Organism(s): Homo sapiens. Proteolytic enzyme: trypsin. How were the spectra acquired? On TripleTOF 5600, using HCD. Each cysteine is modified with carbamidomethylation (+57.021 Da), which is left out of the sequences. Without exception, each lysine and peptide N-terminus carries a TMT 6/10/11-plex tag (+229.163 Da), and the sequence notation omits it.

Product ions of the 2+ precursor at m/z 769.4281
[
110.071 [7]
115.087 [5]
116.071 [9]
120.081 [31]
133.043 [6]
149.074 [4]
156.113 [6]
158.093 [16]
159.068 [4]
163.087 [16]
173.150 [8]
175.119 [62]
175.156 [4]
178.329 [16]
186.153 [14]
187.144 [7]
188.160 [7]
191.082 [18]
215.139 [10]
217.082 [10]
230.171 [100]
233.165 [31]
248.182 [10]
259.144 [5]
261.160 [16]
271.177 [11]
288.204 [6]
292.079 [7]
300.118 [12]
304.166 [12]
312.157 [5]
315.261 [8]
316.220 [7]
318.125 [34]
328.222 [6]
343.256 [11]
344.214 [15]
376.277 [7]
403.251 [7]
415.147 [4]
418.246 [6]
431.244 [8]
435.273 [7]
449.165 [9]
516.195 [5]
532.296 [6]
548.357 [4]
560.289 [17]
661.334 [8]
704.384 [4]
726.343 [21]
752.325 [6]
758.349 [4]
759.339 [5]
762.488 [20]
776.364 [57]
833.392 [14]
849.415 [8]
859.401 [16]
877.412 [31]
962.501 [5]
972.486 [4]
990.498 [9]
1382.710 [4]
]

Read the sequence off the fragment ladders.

Converting the precursor at m/z 769.4281 (2+) to neutral mass gives 1536.842 Da.

Series: y; read from: C-terminus; start: water plus a proton (19.018):
y1 175.119: +156.101 = R
y2 288.204: +113.085 = L/I
y3 435.273: +147.069 = F
y4 548.357: +113.084 = L/I
y6 762.488: +214.131 = perhaps L/I + T (order unknown)
The whole peptide (MH+) lies 775.36 above the last y ion, matching residues not identified by this step

b ladder, starting at 1.007 for a proton, read from the N-terminus:
b1 344.214: +343.207 = N with the terminal +229.16
b2 431.244: +87.030 = S
b3 560.289: +129.045 = E
b4 661.334: +101.045 = T
b5 776.364: +115.030 = D
b6 877.412: +101.048 = T
b7 990.498: +113.086 = L/I

Result: NSETDTIIFIR, 1536.835 Da (calculated). Note that the steps do not separate L from I.

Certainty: 99%
Fragment matches:
- 230.171: intact tag
- 175.119: y1
- 776.364: b5
- 120.081: Imm-F
- 233.165: int. IF-CO
- 877.412: b6
- 762.488: y6
- 560.289: b3
- 859.401: b6-H2O
- 158.093: y1-NH3
- 261.160: int. IF
- 344.214: b1
- 271.177: y2-NH3
- 217.082: int. SE
- 215.139: int. TI
- 990.498: b7
- 849.415: a6
- 661.334: b4
- 431.244: b2
- 187.144: int. TI-CO
- 403.251: a2
- 316.220: a1
- 435.273: y3
- 418.246: y3-NH3
- 532.296: a3
- 328.222: int. TII
- 288.204: y2
- 962.501: a7
- 759.339: b5-NH3
- 548.357: y4
- 758.349: b5-H2O
- 972.486: b7-H2O